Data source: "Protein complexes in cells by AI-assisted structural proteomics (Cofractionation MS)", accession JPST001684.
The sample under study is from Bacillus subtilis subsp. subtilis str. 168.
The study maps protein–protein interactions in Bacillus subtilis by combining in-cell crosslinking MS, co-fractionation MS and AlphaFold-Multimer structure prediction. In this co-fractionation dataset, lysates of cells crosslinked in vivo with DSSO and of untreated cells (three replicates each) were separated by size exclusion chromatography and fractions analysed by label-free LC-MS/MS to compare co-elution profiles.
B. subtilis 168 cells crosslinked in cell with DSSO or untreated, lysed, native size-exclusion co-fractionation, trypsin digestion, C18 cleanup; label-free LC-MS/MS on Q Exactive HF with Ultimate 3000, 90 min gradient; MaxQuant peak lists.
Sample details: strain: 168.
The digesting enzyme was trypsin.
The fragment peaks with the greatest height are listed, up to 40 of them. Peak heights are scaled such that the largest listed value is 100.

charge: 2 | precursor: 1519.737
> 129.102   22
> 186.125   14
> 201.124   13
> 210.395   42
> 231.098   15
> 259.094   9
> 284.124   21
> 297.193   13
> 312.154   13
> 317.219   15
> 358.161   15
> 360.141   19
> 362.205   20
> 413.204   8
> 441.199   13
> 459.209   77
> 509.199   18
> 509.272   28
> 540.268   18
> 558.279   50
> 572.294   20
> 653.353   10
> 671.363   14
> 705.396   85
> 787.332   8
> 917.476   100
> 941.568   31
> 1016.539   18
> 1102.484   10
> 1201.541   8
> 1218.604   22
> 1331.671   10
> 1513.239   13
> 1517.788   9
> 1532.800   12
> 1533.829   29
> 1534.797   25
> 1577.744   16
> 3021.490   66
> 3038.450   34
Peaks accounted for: 362.205 y3 +SQK, 509.272 y4 +F, 705.396 y6 +PV, 917.476 y8 +PD, 1016.539 y9 +V, 1218.604 y11 +SD, 1577.744 y14 +MDL, 201.124 b2 +VT, 459.209 b4 +EE, 558.279 b5 +V, 671.363 b6 +I, 129.102 y1-18, 312.154 b3-18, 441.199 b4-18, 540.268 b5-18, 653.353 b6-18, 3038.450 prec, 231.098 internal TE, 259.094 internal EE, 284.124 internal PAD, 358.161 internal EEV, 360.141 internal TEE
Top candidate: VTEEVIYSPADGTVMDLSDVPDPVFSQK
Assignment confidence: probable, 90%
Elemental formula: C134H208N30O48S; Explained intensity: 64%; Bond coverage: 11 of 27; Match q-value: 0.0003; Species: Bacillus subtilis; Neutral mass: 3037.459 Da